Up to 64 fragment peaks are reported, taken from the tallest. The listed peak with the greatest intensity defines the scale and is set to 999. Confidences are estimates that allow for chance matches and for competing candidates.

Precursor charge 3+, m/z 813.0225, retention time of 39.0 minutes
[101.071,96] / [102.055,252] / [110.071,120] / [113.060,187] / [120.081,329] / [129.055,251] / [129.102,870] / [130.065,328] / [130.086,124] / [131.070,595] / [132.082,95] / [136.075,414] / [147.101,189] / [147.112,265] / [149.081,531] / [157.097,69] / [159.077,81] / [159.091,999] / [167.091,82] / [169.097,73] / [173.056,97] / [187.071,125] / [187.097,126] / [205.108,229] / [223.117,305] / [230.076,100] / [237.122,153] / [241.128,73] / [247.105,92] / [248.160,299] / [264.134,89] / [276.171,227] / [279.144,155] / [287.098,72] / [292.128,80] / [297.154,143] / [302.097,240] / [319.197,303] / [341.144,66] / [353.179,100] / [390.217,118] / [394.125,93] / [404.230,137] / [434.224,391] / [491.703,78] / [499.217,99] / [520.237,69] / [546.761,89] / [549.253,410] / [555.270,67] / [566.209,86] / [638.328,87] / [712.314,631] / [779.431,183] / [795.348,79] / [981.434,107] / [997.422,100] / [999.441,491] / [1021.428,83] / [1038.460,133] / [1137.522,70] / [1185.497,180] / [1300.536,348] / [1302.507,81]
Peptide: FKQYANDNGVDGEWTYDDATK (prob. 0.99)
Mods: none
Molecular formula: C107H149N27O39
Calculated mass: 2436.0506 Da
Precursor error: -2.0 ppm
Intensity explained: 63%
Bonds covered: 14 of 20
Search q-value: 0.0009
Source protein: Immunoglobulin G-binding protein G (spg, P06654)
Location: 256-276
Taxon: Streptococcus sp.
Specificity: one end was not made by the enzyme
Residues whose order the peaks leave open: F1-K2, Y4-A5, N6-N8, G12-E13, W14-T15
Peak assignments: Imm-Q at 101.071, Imm-E at 102.055, Imm-F at 120.081, y1-H2O at 129.102, y1-NH3 at 130.086, Imm-Y at 136.075, y1 at 147.112, internal GV at 157.097, internal GE-CO at 159.077, Imm-W at 159.091, internal DG at 173.056, internal GE at 187.071, internal ND at 230.076, y2 at 248.160, internal QY-CO at 264.134, b2 at 276.171, internal DNG at 287.098, internal QY at 292.128, internal DGE at 302.097, y3 at 319.197, internal YDD at 394.125, b3 at 404.230, y4 at 434.224, y5 at 549.253, b5 at 638.328, y6 at 712.314, y7-H2O at 795.348, b8 at 981.434, y8 at 999.441, b9-NH3 at 1021.428, b9 at 1038.460, b10 at 1137.522, y10 at 1185.497, y11 at 1300.536

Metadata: Biological source: Homo sapiens. The sample: clinical group: acute myeloid leukemia; treatment: FOXC1 antibody pull-down; extract: RIME immunoprecipitate. Proteins were digested with trypsin. Precursors were fragmented using HCD; instrument: Q Exactive.